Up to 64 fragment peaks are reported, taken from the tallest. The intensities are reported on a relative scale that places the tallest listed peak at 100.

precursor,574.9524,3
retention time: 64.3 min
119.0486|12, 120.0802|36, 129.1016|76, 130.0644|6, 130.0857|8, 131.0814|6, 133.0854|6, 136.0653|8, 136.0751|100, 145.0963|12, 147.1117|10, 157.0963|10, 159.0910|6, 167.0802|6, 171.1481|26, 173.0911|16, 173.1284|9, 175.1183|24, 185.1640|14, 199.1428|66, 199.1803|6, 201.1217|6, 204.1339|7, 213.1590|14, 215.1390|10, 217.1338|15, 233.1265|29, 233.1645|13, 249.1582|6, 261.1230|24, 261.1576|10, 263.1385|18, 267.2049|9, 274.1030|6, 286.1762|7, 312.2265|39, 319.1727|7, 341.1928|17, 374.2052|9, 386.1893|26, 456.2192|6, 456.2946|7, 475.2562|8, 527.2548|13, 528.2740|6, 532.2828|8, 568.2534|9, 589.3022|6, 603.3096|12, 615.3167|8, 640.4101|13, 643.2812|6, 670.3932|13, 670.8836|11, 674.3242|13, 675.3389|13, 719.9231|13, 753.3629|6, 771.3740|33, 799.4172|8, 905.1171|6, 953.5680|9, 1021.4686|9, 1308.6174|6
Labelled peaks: y1 +K 147.1117, y2 +G 204.1339, y3 +H 341.1928, y4 +D 456.2192, y5 +A 527.2548, y6 +F 674.3242, y7 +P 771.3740, y7^2 386.1893, y9 +SY 1021.4686, b2 +GV 157.0963, y1-17 130.0857, y7-18 753.3629, a2 129.1016, int LTA 286.1762, int PYL 374.2052, int PYLT 475.2562, imm. F 120.0802, imm. Y 136.0751
First choice: GVPYLTASYPFADHGK
Conf.: 99%
Modified residues: none
Monoisotopic mass: 1721.8413 Da
Mass error: -3.4 ppm
Backbone bonds with an ion: 9 of 15
Protein's organism: Nitrospira moscoviensis

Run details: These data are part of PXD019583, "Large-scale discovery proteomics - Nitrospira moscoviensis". The sample was obtained from Nitrospira moscoviensis. Sample conditions: run type: fraction series; strain: M-1; genome: NZ_CP011801.1; material: cells; medium: NOB mineral salts medium with nitrite; setting: membrane bioreactor, steady state; extract: soluble protein fraction, high pH reversed-phase fractionated; fraction: high pH fraction 6. Digestion of the proteins employed trypsin. Analysis was carried out on Q Exactive.